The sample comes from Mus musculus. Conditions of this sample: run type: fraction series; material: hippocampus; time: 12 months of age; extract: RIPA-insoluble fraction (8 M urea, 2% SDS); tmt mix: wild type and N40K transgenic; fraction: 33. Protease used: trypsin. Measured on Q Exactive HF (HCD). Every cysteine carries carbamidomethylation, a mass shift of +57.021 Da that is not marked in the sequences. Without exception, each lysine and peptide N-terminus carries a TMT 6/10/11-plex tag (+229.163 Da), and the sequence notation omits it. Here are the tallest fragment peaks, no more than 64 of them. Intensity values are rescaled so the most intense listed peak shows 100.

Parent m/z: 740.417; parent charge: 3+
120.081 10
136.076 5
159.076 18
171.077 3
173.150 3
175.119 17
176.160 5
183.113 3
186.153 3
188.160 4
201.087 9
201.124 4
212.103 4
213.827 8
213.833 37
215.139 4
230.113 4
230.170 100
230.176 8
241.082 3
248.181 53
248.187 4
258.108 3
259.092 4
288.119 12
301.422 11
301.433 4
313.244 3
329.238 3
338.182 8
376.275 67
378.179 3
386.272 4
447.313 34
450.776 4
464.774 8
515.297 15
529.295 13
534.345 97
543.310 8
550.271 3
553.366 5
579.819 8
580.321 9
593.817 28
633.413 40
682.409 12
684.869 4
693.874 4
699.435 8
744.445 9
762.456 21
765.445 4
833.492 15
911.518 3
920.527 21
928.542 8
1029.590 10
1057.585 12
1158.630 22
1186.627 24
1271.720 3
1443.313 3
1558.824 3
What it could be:
* RLAETQEEISAEVSAK (prob. 0.99)
Modified residues: only the fixed ones; Monoisotopic mass: 2218.2211 Da; Share of listed intensity explained: 71%; Bonds covered: 12 of 15; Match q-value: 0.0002; Source protein: Putative RNA-binding protein Luc7-like 1 (Luc7l, Q9CYI4); Position in protein: 107-122; Species: Mus musculus; Stretches of unproven order: L2-E4, T5-Q6
Peak identities:
internal-SA	159.08
internal-IS-18	183.11
internal-AE	201.09
internal-IS	201.12
internal-TQ-18	212.10
internal-TQ	230.11
cleaved tag	230.17
internal-EE-18	241.08
internal-QE	258.11
internal-EE	259.09
internal-SAE	288.12
y1	376.28
b1	386.27
y2	447.31
b6(2+)	464.77
b7(2+)	529.30
y3	534.35
b3-17	553.37
b8(2+)	593.82
y4	633.41
b4-17	682.41
b10-18(2+)	684.87
b10(2+)	693.87
b4	699.44
y5-18	744.45
y5	762.46
y6	833.49
b6-17	911.52
y7	920.53
b6	928.54
a7	1029.59
b7	1057.59
a8	1158.63
b8	1186.63